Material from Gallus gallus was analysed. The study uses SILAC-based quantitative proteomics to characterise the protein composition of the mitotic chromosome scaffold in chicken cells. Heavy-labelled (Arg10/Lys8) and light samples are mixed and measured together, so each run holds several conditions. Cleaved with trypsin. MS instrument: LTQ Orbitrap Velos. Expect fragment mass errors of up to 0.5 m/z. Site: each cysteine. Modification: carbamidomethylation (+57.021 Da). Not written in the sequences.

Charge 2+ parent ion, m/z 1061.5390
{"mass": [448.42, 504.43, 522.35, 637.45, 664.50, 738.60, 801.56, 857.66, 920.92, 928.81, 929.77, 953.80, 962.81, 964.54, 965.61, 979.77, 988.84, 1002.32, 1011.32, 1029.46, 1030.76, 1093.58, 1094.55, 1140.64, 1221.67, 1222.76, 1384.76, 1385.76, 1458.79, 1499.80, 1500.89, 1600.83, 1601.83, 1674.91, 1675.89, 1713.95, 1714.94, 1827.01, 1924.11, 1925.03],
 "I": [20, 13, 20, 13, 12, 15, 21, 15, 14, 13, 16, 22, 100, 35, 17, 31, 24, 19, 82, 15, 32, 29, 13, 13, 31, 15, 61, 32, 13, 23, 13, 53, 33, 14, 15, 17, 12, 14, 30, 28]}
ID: TPPLITDYKEYHTDTTVK
Confidence: 0.99
Theoretical neutral mass: 2121.0630 Da
Share of listed intensity explained: 87%
Protein match: DNA topoisomerase 2-alpha (TOP2A, O42130)
Location: 951-968
Order taken from the database: T13-D14, T15-V17
Fragment annotation:
448.42: y4
664.50: y6
801.56: y7
964.54: y8
1093.58: y9
1221.67: y10
1384.76: y11
1499.80: y12
1600.83: y13
1713.95: y14
857.66: y14^2+
1827.01: y15
1924.11: y16
962.81: y16^2+
1011.32: y17^2+
522.35: b5
738.60: b7
1458.79: b12
1674.91: b14
988.84: b17^2+
953.80: y16-18^2+
1002.32: y17-18^2+
504.43: b5-18
1140.64: b10-18
965.61: y8 isotope
1094.55: y9 isotope
1222.76: y10 isotope
1385.76: y11 isotope
1500.89: y12 isotope
1601.83: y13 isotope
1675.89: b14 isotope
1714.94: y14 isotope
1925.03: y16 isotope